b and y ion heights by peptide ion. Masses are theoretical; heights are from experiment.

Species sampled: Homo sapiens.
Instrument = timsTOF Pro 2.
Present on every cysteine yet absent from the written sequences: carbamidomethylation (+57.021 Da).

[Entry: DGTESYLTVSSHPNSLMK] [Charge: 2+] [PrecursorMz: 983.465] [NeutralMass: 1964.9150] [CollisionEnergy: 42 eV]
"mass/charge","RelativeIntensity","Annotation"
"478.269","588","y4"
"490.178","717","b5"
"653.241","999","b6"
"689.365","599","y6"
"766.325","611","b7"
"913.456","259","y8"
"966.441","764","b9"
"1000.488","106","y9"
"1099.556","400","y10"
"1200.604","670","y11"
"1277.564","388","b12"
"1313.688","823","y12"
"1688.776","529","b16"
$$$$

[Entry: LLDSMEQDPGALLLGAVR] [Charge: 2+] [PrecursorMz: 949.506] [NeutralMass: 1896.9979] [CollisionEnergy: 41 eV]
"mass/charge","RelativeIntensity","Annotation"
"345.224","704","y3"
"402.246","829","y4"
"515.330","999","y5"
"560.275","443","b5"
"628.414","431","y6"
"689.317","340","b6"
"741.498","114","y7"
"817.376","227","b7"
"869.557","261","y9"
"932.403","647","b8"
"966.609","545","y10"
"1081.636","431","y11"
"1157.514","102","b11"
"1209.695","556","y12"
"1338.738","375","y13"
"1383.682","238","b13"
"1469.778","420","y14"
"1496.766","227","b14"
$$$$

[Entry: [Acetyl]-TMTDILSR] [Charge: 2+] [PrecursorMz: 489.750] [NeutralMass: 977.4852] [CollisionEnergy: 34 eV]
"mass/charge","RelativeIntensity","Annotation"
"262.151","596","y2"
"275.106","508","b2"
"375.235","999","y3"
"376.154","491","b3"
"604.265","587","b5"
"717.349","587","b6"
$$$$

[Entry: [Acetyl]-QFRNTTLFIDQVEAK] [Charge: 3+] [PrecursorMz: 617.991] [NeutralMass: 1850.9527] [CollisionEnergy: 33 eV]
"mass/charge","RelativeIntensity","Annotation"
"475.253","999","y8(2+)"
"689.337","366","b5"
"790.384","594","b6"
"817.912","623","b13(2+)"
"853.431","504","b14(2+)"
"949.499","554","y8"
"1050.537","386","b8"
"1062.583","406","y9"
"1163.621","218","b9"
"1163.631","801","y10"
$$$$

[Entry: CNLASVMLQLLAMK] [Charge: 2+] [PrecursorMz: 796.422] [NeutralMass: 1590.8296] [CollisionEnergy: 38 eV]
"mass/charge","RelativeIntensity","Annotation"
"275.081","999","b2"
"349.190","548","y3"
"388.165","536","b3"
"459.202","359","b4"
"462.274","444","y4"
"546.234","607","b5"
"575.359","144","y5"
"645.302","464","b6"
"703.417","333","y6"
"816.501","274","y7"
"947.542","627","y8"
"1046.610","294","y9"
"1133.642","470","y10"
"1204.679","372","y11"
$$$$

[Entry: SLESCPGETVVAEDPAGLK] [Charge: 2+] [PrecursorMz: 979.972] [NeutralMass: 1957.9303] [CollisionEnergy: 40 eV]
"mass/charge","RelativeIntensity","Annotation"
"317.218","999","y3"
"417.198","670","b4"
"485.308","767","y5"
"577.229","719","b5"
"600.335","609","y6"
"729.378","256","y7"
"731.303","889","b7"
"800.415","719","y8"
"860.345","792","b8"
"899.483","341","y9"
"961.393","353","b9"
"998.552","268","y10"
"1099.599","597","y11"
"1159.530","402","b11"
"1228.642","475","y12"
"1230.567","463","b12"
"1285.663","110","y13"
"1359.610","560","b13"
"1382.716","500","y14"
"1474.637","268","b14"
$$$$

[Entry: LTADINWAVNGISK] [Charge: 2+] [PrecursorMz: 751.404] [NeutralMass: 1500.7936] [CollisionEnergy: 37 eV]
"mass/charge","RelativeIntensity","Annotation"
"215.139","362","b2"
"347.229","692","y3"
"401.203","692","b4"
"404.250","535","y4"
"514.287","464","b5"
"518.293","724","y5"
"617.362","606","y6"
"628.330","598","b6"
"688.399","999","y7"
"814.409","71","b7"
"874.478","527","y8"
"885.446","409","b8"
"984.515","456","b9"
"988.521","299","y9"
"1101.605","440","y10"
"1216.632","370","y11"
"1287.669","338","y12"
$$$$

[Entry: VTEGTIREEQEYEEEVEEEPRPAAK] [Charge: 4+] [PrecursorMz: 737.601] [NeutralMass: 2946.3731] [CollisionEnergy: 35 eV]
"mass/charge","RelativeIntensity","Annotation"
"320.200","607","y6(2+)"
"386.240","599","y4"
"513.764","615","y9(2+)"
"542.341","430","y5"
"563.299","891","y10(2+)"
"627.820","546","y11(2+)"
"636.807","430","b11(2+)"
"639.394","999","y6"
"692.341","845","y12(2+)"
"756.862","792","y13(2+)"
"768.436","307","y7"
"838.394","699","y14(2+)"
"897.479","845","y8"
"902.915","822","y15(2+)"
"1026.521","415","y9"
"1125.590","407","y10"
"1143.564","230","b10"
"1254.632","430","y11"
"1272.607","469","b11"
"1309.615","530","y22(2+)"
"1383.675","269","y12"
$$$$

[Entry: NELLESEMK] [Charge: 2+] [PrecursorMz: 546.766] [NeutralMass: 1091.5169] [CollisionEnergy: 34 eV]
"mass/charge","RelativeIntensity","Annotation"
"278.153","820","y2"
"357.177","507","b3"
"494.228","641","y4"
"623.271","999","y5"
"736.355","805","y6"
"849.439","611","y7"
"978.481","373","y8"
$$$$

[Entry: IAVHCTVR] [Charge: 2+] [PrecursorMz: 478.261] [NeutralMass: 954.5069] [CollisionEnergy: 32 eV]
"mass/charge","RelativeIntensity","Annotation"
"274.187","484","y2"
"375.235","273","y3"
"421.256","145","b4"
"535.266","999","y4"
"672.325","943","y5"
"771.393","198","y6"
"842.430","610","y7"
$$$$

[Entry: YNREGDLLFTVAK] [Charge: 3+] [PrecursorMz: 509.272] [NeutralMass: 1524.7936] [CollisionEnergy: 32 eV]
"mass/charge","RelativeIntensity","Annotation"
"218.150","999","y2"
"317.218","847","y3"
"418.266","723","y4"
"563.257","228","b4"
"565.334","86","y5"
"620.279","742","b5"
"678.419","457","y6"
"735.306","714","b6"
"848.390","571","b7"
"961.474","228","b8"
"1108.542","114","b9"
$$$$

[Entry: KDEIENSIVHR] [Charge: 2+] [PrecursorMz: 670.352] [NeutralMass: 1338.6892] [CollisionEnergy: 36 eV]
"mass/charge","RelativeIntensity","Annotation"
"524.330","549","y4"
"611.362","626","y5"
"615.298","494","b5"
"725.405","582","y6"
"854.448","395","y7"
"967.532","999","y8"
"1096.575","252","y9"
"1165.585","560","b10"
"1211.601","494","y10"
$$$$

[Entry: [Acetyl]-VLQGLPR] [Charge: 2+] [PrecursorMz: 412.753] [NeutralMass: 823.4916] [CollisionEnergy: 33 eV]
"mass/charge","RelativeIntensity","Annotation"
"272.172","999","y2"
"383.229","513","b3"
"385.256","61","y3"
"440.250","432","b4"
"442.277","439","y4"
"683.420","243","y6"
$$$$

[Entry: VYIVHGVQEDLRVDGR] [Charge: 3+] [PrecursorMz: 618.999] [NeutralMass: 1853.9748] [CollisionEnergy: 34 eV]
"mass/charge","RelativeIntensity","Annotation"
"232.140","582","y2"
"263.139","408","b2"
"347.167","188","y3"
"358.214","454","y6(2+)"
"376.223","206","b3"
"415.728","380","y7(2+)"
"446.236","192","y4"
"544.278","431","y9(2+)"
"593.812","257","y10(2+)"
"612.350","192","b5"
"622.323","353","y11(2+)"
"627.330","142","b11(2+)"
"669.372","229","b6"
"690.853","999","y12(2+)"
"715.421","215","y6"
"740.387","325","y13(2+)"
"796.929","367","y14(2+)"
"896.499","87","b8"
"1087.549","252","y9"
"1140.568","82","b10"
"1186.617","188","y10"
$$$$